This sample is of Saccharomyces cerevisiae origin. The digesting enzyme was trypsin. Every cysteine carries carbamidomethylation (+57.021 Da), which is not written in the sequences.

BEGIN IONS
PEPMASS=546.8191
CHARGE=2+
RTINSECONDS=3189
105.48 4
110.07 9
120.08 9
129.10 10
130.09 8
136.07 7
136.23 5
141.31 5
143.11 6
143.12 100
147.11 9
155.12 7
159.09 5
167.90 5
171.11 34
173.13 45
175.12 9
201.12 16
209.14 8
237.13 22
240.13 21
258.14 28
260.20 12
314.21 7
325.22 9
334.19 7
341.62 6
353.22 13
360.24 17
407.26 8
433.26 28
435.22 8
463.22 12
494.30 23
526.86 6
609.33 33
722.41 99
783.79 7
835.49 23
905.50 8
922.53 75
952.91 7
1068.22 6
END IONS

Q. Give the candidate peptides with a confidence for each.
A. GLSILDSFIK
Confidence in the match: 0.99
Other candidates: none close

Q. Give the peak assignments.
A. 143.12 a2; 722.41 y6; 922.53 y8; 173.13 internal LS-CO; 171.11 b2; 609.33 y5; 258.14 b3; 835.49 y7; 494.30 y4; 240.13 b3-H2O; 201.12 internal LS; 353.22 b4-H2O; 463.22 internal LDSF; 260.20 y2; 129.10 y1-H2O; 120.08 imm F; 147.11 y1; 130.09 y1-NH3; 407.26 y3; 905.50 y8-NH3

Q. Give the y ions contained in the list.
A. y1, y2, y3, y4, y5, y6, y7 and y8.